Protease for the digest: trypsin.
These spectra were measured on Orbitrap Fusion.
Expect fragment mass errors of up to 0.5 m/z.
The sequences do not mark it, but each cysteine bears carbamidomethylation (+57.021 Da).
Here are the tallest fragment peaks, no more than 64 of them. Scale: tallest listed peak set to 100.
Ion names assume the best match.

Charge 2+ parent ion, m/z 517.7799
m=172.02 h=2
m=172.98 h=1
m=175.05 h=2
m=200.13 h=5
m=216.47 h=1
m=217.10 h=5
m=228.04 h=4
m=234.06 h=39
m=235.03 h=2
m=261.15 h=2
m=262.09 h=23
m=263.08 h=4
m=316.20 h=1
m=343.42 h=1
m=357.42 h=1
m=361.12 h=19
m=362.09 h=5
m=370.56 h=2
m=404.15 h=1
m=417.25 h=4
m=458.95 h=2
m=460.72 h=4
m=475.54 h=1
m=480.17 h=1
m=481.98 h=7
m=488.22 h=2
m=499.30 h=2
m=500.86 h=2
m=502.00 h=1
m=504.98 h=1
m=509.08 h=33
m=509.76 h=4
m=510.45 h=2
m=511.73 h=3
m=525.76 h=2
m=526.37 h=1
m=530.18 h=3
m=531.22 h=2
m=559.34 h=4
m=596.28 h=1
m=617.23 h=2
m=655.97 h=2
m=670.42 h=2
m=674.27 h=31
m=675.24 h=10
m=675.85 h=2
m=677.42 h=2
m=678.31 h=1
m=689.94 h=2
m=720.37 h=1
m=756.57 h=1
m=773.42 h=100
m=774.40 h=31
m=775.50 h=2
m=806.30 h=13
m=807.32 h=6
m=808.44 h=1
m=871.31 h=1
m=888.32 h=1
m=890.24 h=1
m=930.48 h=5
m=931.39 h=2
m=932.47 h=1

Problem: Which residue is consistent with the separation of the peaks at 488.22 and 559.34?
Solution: Gap 71.12: alanine (A), residue mass 71.04.

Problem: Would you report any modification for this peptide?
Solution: Nope.

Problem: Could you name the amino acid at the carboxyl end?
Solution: Lysine [K].

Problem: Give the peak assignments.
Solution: 488.22 [y4], 559.34 [y5 +A], 674.27 [y6 +D], 773.42 [y7 +V], 460.72 [y8^2+ +F], 262.09 [b2 +NF], 361.12 [b3 +V], 530.18 [b5-17], 234.06 [a2], 509.08 [precursor-18^2+], 362.09 [b3 isotope], 675.24 [y6 isotope], 774.40 [y7 isotope]

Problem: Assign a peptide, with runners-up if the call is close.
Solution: NFVDADILK
Chance of being right: 99%

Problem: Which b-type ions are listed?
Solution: b2 and b3.

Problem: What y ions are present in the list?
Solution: y4, y5, y6, y7 and y8.

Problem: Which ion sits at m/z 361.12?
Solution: The peak at m/z 361.12 is the ion b3, which here means the first 3 residues (NFV), charge 1+.